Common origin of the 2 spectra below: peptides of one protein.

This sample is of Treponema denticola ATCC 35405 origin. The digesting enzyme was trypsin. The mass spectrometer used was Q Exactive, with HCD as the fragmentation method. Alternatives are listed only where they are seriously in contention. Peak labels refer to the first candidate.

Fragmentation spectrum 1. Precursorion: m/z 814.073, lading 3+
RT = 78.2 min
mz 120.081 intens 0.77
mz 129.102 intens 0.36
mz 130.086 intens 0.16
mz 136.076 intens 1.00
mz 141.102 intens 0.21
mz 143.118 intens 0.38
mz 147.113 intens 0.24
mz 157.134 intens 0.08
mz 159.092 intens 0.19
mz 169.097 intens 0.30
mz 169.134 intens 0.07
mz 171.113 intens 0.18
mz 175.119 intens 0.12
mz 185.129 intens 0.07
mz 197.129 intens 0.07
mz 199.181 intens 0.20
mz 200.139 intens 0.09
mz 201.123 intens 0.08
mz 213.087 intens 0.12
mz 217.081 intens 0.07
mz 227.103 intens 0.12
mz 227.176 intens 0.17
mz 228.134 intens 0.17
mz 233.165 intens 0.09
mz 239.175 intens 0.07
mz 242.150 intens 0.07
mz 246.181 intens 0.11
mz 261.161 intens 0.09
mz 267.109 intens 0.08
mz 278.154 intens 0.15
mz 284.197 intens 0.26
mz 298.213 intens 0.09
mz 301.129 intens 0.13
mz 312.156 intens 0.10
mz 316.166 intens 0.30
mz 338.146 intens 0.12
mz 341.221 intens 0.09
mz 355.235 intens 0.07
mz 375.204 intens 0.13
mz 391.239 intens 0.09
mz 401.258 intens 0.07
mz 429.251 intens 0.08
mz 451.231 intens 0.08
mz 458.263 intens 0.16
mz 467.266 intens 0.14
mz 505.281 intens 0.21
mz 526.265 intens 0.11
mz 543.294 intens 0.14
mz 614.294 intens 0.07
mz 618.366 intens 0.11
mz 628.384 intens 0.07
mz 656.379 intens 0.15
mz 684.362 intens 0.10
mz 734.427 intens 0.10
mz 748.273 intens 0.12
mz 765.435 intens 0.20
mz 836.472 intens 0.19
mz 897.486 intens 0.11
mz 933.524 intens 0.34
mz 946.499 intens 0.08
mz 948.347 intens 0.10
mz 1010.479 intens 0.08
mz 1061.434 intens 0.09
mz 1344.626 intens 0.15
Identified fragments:
m/z 147.113: y1 +K
m/z 278.154: y2 +M
m/z 391.239: y3 +L
m/z 505.281: y4 +N
m/z 618.366: y5 +I
m/z 765.435: y6 +F
m/z 836.472: y7 +A
m/z 933.524: y8 +P
m/z 467.266: y8²⁺
m/z 171.113: b2 +GI
m/z 284.197: b3 +I
m/z 734.427: b7
m/z 897.486: b8 +Y
m/z 1344.626: b12
m/z 129.102: y1-H2O
m/z 130.086: y1-NH3
m/z 143.118: a2
m/z 141.102: internal-PA-CO
m/z 157.134: internal-LA-CO
m/z 169.097: internal-PA
m/z 185.129: internal-LA
m/z 199.181: internal-II-CO
m/z 200.139: internal-IN-CO
m/z 227.176: internal-II
m/z 228.134: internal-IN
m/z 233.165: internal-FI-CO
m/z 261.161: internal-FI
m/z 267.109: internal-EH
m/z 298.213: internal-ILA
m/z 301.129: internal-HY
m/z 316.166: internal-PAF
m/z 338.146: internal-AEH
m/z 341.221: internal-INL
m/z 375.204: internal-FIN
m/z 429.251: internal-PAFI
m/z 451.231: internal-LAEH
m/z 543.294: internal-PAFIN
m/z 656.379: internal-PAFINL
m/z 120.081: immonium F
m/z 136.076: immonium Y
Putative IDs:
* GIILAEHYSNMDYPAFINLMK	0.99

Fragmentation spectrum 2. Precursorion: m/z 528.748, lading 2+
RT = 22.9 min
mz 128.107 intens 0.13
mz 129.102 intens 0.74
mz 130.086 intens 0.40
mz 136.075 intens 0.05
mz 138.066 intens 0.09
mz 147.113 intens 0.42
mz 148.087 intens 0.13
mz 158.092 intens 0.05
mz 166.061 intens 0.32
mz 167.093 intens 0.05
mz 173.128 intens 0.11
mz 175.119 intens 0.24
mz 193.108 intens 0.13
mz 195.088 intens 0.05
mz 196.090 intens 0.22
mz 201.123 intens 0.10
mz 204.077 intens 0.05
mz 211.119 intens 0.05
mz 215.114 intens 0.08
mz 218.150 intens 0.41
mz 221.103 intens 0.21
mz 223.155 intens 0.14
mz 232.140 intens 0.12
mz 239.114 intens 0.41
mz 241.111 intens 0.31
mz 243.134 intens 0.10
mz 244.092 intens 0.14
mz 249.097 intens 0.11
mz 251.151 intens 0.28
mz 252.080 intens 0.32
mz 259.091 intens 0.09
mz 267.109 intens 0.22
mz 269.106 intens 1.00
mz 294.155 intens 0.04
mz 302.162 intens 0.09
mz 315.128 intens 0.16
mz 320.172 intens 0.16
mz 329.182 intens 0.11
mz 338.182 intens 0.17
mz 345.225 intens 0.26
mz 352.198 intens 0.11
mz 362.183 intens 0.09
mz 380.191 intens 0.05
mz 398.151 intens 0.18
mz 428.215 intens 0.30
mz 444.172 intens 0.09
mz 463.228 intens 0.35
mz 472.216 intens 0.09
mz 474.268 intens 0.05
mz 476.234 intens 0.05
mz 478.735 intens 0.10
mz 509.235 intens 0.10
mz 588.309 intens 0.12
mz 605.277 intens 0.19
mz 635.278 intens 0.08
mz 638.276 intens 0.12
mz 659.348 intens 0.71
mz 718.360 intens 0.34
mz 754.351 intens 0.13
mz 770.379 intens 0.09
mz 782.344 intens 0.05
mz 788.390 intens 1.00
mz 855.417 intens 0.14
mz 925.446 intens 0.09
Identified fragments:
m/z 175.119: y1 +R
m/z 232.140: y2 +G
m/z 345.225: y3 +I
m/z 474.268: y4 +E
m/z 588.309: y5 +N
m/z 659.348: y6 +A
m/z 788.390: y7 +E
m/z 925.446: y8 +H
m/z 463.228: y8²⁺
m/z 269.106: b2 +MH
m/z 398.151: b3 +E
m/z 158.092: y1-NH3
m/z 215.114: y2-NH3
m/z 770.379: y7-H2O
m/z 241.111: a2
m/z 315.128: internal-EAN
m/z 428.215: internal-ANEI
m/z 444.172: internal-EANE
Putative IDs:
* MHEANEIGR	0.99

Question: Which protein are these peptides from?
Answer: Phospholipid/glycerol acyltransferase domain-containing protein (TDE_2222, Q73KJ6).

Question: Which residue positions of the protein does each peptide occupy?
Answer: GIILAEHYSNMDYPAFINLMK (76-96), MHEANEIGR (284-292).

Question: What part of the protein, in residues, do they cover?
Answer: 30 of 294 residues covered (10%).